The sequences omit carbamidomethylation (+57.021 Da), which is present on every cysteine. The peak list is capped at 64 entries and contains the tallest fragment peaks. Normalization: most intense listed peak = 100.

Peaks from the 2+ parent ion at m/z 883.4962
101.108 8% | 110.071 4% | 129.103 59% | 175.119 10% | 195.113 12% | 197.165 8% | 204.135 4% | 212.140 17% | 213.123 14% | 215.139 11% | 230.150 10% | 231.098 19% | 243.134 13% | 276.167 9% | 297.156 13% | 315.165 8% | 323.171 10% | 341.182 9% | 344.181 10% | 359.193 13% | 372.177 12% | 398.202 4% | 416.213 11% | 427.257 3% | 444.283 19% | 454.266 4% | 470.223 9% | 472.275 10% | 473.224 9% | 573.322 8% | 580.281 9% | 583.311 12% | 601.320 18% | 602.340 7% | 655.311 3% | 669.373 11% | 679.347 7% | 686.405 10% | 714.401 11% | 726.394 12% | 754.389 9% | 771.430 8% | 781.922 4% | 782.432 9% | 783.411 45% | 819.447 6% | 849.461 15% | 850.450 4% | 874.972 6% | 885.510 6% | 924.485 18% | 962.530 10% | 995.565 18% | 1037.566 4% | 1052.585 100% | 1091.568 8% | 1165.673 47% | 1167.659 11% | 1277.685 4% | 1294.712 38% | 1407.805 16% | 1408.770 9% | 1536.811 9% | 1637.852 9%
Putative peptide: KTEIEIGIVGGPRPDGK (firm, 99%)
Formula: C77H132N22O25
Backbone bonds with an ion: 12 of 16
From protein: Proteasome subunit alpha type 6 (pca-1, Q7S051)
Protein positions: 212-228
Organism: Neurospora crassa
Observed mass: 1764.978 Da
Residues the ladder does not order: I8-V9, P12-R13, P14-D15, G16-K17
Annotation:
101.108 8% <a_1> | 110.071 4% <unassigned> | 129.103 59% <y_1-H2O> | 175.119 10% <unassigned> | 195.113 12% <unassigned> | 197.165 8% <unassigned> | 204.135 4% <y_2> | 212.140 17% <b_2-H2O> | 213.123 14% <b_2-NH3> | 215.139 11% <internal-EI-CO> | 230.150 10% <b_2> | 231.098 19% <internal-TE> | 243.134 13% <internal-EI> | 276.167 9% <unassigned> | 297.156 13% <unassigned> | 315.165 8% <unassigned> | 323.171 10% <unassigned> | 341.182 9% <b_3-H2O> | 344.181 10% <internal-TEI> | 359.193 13% <b_3> | 372.177 12% <internal-EIE> | 398.202 4% <y_4-H2O> | 416.213 11% <y_4> | 427.257 3% <unassigned> | 444.283 19% <a_4> | 454.266 4% <b_4-H2O> | 470.223 9% <unassigned> | 472.275 10% <b_4> | 473.224 9% <internal-TEIE> | 573.322 8% <a_5> | 580.281 9% <unassigned> | 583.311 12% <b_5-H2O> | 601.320 18% <b_5> | 602.340 7% <unassigned> | 655.311 3% <unassigned> | 669.373 11% <y_6> | 679.347 7% <unassigned> | 686.405 10% <a_6> | 714.401 11% <b_6> | 726.394 12% <y_7> | 754.389 9% <b_7-NH3> | 771.430 8% <b_7> | 781.922 4% <b_15^2> | 782.432 9% <unassigned> | 783.411 45% <y_8> | 819.447 6% <y_16^2> | 849.461 15% <unassigned> | 850.450 4% <unassigned> | 874.972 6% <p-NH3^2> | 885.510 6% <unassigned> | 924.485 18% <unassigned> | 962.530 10% <unassigned> | 995.565 18% <y_10> | 1037.566 4% <unassigned> | 1052.585 100% <y_11> | 1091.568 8% <unassigned> | 1165.673 47% <y_12> | 1167.659 11% <unassigned> | 1277.685 4% <y_13-NH3> | 1294.712 38% <y_13> | 1407.805 16% <y_14> | 1408.770 9% <unassigned> | 1536.811 9% <y_15> | 1637.852 9% <unassigned>

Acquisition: This sample is of Neurospora crassa origin. Recorded for this sample: strain: FGSC 2489; genotype: wild type; medium: Vogel's salts, pre-grown on 2% sucrose; treatment: D-galacturonic acid + L-rhamnose; dose: 1 mM each; time: 2 minute. Digested with trypsin. Spectrometer: Q Exactive.